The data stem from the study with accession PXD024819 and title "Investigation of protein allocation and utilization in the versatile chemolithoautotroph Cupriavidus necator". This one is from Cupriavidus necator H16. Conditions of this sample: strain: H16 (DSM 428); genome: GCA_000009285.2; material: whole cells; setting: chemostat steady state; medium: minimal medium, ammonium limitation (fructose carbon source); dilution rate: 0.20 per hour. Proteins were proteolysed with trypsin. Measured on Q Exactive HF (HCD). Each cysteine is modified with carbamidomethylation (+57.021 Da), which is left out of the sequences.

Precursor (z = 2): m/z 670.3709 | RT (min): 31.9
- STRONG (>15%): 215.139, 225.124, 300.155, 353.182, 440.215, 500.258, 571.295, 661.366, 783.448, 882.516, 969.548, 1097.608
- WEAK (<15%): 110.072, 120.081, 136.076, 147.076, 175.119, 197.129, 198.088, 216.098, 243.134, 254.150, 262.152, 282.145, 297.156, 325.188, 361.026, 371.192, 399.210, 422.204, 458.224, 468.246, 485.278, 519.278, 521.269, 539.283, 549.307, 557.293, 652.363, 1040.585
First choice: ELGASVLVATHSR
Confidence: 99%
PTMs: none
Elemental formula: C57H98N18O19
Calculated monoisotopic mass: 1338.7256 Da
Intensity explained: 85%
Bond coverage: 10 of 12
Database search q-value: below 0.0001
Source protein: N-Formylglutamate amidohydrolase (hutG1, Q0K7D3)
Neutral mass: 1338.727 Da
Fragment annotation: 175.119: y1, 262.152: y2, 399.210: y3, 500.258: y4, 571.295: y5, 783.448: y7, 882.516: y8, 969.548: y9, 485.278: y9²⁺, 1040.585: y10, 1097.608: y11, 549.307: y11²⁺, 243.134: b2, 300.155: b3, 371.192: b4, 458.224: b5, 557.293: b6, 225.124: b2-H2O, 282.145: b3-H2O, 353.182: b4-H2O, 440.215: b5-H2O, 539.283: b6-H2O, 652.363: b7-H2O, 215.139: a2, 661.366: precursor-H2O²⁺, 198.088: int. GAS-H2O, 216.098: int. GAS, 110.072: immonium H